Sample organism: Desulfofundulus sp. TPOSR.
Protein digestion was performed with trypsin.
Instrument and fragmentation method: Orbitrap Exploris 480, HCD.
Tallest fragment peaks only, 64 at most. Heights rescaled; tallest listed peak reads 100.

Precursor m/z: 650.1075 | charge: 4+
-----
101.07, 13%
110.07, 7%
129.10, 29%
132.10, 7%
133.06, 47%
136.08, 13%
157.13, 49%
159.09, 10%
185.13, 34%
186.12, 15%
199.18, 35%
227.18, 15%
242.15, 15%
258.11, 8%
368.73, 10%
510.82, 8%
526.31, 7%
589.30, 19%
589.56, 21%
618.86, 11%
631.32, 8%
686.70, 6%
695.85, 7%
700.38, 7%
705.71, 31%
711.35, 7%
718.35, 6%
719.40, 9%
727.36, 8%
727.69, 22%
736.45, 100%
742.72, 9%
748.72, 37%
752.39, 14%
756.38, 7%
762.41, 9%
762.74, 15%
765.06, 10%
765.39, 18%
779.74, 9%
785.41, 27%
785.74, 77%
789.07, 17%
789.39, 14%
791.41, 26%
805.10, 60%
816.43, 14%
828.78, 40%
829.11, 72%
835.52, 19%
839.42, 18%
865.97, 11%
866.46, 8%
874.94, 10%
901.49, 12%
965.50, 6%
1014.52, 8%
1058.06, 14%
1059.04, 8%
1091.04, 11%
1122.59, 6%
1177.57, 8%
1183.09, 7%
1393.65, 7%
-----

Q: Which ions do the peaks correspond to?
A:
526.31	y4
736.45	y6 +PL
368.73	y6++
835.52	y7 +V
510.82	y9++ +GK
618.86	y11++ +SE
719.40	y18+++
762.41	y19+++ +E
805.10	y21+++ +GA
828.78	y22+++ +A
185.13	b2 +LA
242.15	b3 +G
789.39	b14++
186.12	y3-H2O++
157.13	a2
258.11	GAE internal
110.07	imm H
136.08	imm Y
159.09	imm W
762.74	y19+++ iso1

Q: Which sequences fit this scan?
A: LAGAEIARTEWYSEGKVPLHTLR (0.99)

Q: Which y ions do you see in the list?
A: y4, y6, y7, y9, y11, y18, y19, y21 and y22.

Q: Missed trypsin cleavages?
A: Cleavage was missed after R8 and K16, for a total of 2.